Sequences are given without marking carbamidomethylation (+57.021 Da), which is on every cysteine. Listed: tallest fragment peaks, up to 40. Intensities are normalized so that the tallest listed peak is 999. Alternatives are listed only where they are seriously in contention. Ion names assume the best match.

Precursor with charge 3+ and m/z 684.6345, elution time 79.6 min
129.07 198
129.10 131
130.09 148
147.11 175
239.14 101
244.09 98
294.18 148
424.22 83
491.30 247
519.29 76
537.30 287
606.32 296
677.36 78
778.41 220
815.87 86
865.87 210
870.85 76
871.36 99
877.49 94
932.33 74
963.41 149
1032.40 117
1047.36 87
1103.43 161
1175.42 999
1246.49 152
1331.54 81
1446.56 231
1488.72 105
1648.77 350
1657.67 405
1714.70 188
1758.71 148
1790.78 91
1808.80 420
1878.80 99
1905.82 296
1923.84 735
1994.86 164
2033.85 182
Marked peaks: 147.11 is y1 +K, 294.18 is y2 +F, 606.32 is y5 +PNT, 677.36 is y6 +A, 778.41 is y7 +T, 1648.77 is y14, 1808.80 is y15 +C, 1923.84 is y16 +D, 1994.86 is y17 +A, 129.07 is b2 +GA, 244.09 is b3 +D, 1175.42 is b10, 1446.56 is b13 +VTA, 1657.67 is b15 +PN, 1758.71 is b16 +T, 129.10 is y1-H2O, 130.09 is y1-NH3, 1790.78 is y15-H2O, 1905.82 is y16-H2O
Top candidate: GADCCVLVFDVTAPNTFK + a calcium ion in place of two protons (+37.947 Da) (site open)
Match confidence: 0.90
Organism: Homo sapiens
Measured neutral mass: 2050.882 Da

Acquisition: The study's record names Homo sapiens and Mus musculus. Enzymatic digestion was performed using trypsin. The data come from Q Exactive.